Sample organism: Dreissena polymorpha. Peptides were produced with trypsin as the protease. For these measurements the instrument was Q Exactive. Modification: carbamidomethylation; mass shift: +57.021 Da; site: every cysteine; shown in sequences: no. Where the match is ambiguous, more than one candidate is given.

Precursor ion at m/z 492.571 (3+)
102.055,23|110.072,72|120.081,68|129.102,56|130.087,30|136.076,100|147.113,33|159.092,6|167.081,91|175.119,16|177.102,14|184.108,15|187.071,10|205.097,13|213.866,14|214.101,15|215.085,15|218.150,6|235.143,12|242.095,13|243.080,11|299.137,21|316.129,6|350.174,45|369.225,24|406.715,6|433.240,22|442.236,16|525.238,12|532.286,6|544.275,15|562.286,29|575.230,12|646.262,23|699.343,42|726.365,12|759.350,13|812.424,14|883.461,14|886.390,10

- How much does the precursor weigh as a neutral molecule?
  1474.691 Da, obtained as 3 × (m/z − 1.00728).

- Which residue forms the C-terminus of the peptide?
  K, lysine.

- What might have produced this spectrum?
  QMEGFALHEGTGAK, 99%

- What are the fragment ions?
  imm(E) at 102.055, imm(H) at 110.072, imm(F) at 120.081, y1-H2O at 129.102, y1-NH3 at 130.087, y1 at 147.113, internal GF-CO at 177.102, internal EG at 187.071, internal GF at 205.097, y2 at 218.150, b2-H2O at 242.095, b2-NH3 at 243.080, y7++ at 350.174, y8++ at 406.715, y5 at 433.240, y9++ at 442.236, y11++ at 544.275, y6 at 562.286, b5-H2O at 575.230, b6-H2O at 646.262, y7 at 699.343, b7-H2O at 759.350, y8 at 812.424, y9 at 883.461

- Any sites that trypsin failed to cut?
  None.

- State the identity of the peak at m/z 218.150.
  The ion y2 gives the peak at m/z 218.150; it corresponds to the last 2 residues (AK), charge 1+.

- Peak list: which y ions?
  y1, y2, y5, y6, y7, y8, y9 and y11.

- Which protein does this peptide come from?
  Alpha-2-macroglobulin (DPMN_107739, A0A9D4K7I7), residues 974 to 987; it is shared, with other genes numbering 2.